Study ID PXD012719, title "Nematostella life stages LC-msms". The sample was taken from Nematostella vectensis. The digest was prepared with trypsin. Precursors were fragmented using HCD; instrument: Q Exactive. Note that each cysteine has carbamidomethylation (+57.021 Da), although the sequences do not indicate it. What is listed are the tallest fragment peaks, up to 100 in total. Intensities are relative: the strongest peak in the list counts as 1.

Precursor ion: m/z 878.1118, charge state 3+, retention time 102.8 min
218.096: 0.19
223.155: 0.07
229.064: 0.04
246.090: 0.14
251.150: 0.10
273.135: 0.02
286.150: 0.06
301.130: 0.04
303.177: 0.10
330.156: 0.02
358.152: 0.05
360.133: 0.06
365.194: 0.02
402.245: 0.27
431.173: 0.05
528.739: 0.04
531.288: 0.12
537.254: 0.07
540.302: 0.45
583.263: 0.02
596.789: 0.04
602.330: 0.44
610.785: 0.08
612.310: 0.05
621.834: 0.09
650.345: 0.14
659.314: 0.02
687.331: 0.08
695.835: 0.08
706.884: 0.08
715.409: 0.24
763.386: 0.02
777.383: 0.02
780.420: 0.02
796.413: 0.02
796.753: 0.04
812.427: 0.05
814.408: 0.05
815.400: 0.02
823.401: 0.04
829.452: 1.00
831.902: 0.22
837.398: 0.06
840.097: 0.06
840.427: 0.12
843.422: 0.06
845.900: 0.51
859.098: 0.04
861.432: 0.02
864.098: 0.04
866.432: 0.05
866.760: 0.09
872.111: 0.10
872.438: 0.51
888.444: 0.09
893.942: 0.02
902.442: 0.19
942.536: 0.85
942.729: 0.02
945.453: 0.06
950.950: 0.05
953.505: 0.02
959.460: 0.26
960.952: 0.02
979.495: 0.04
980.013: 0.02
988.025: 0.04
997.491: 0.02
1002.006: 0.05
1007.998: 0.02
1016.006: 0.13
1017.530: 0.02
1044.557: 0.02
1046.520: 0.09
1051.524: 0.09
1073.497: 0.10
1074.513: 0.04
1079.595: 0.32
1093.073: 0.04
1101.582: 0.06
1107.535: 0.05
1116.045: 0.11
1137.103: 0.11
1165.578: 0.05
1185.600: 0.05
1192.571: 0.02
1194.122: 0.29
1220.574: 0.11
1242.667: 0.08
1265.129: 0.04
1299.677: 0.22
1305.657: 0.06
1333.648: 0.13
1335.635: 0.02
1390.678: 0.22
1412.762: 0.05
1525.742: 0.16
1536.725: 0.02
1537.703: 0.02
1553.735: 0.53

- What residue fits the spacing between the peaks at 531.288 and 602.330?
  Gap of 71.042 observed, consistent with residue mass 71.037 for alanine (A).

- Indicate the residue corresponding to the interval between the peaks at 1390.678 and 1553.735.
  For a gap of 163.057, the match is tyrosine (Y), with residue mass 163.063.

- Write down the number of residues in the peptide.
  The peptide has 23 residues.

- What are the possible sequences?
  NMNANLRMQFLGYHLNIAEVGAR, very strong

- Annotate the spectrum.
  - 218.096: a2
- 223.155: internal HL-CO
- 229.064: b2-NH3
- 246.090: b2
- 251.150: internal HL
- 273.135: internal YH-CO
- 286.150: y3-NH3
- 301.130: internal YH
- 303.177: y3
- 358.152: internal GYH
- 360.133: b3
- 365.194: internal HLN
- 402.245: y4
- 431.173: b4
- 528.739: b9-NH3 2+
- 531.288: y5
- 537.254: b9 2+
- 540.302: y10 2+
- 602.330: y6
- 610.785: b10 2+
- 621.834: y11 2+
- 650.345: y12 2+
- 687.331: b12-NH3 2+
- 695.835: b12 2+
- 706.884: y13 2+
- 715.409: y7
- 780.420: y14 2+
- 796.413: y21 3+
- 796.753: y21 3+ 13C
- 812.427: y8-NH3
- 829.452: y8
- 840.097: y22 3+
- 840.427: y22 3+ 13C
- 845.900: b14 2+
- 872.111: prec-H2O 3+
- 872.438: prec-NH3 3+
- 902.442: b15 2+
- 942.536: y9
- 950.950: b16-NH3 2+
- 959.460: b16 2+
- 988.025: y17 2+
- 1016.006: b17 2+
- 1044.557: y18 2+
- 1051.524: b18 2+
- 1073.497: b9
- 1079.595: y10
- 1093.073: y19-NH3 2+
- 1101.582: y19 2+
- 1107.535: b19-NH3 2+
- 1116.045: b19 2+
- 1137.103: y20 2+
- 1165.578: b20 2+
- 1192.571: a10
- 1194.122: y21 2+
- 1220.574: b10
- 1242.667: y11
- 1299.677: y12
- 1305.657: a11
- 1333.648: b11
- 1390.678: b12
- 1412.762: y13
- 1525.742: a13
- 1553.735: b13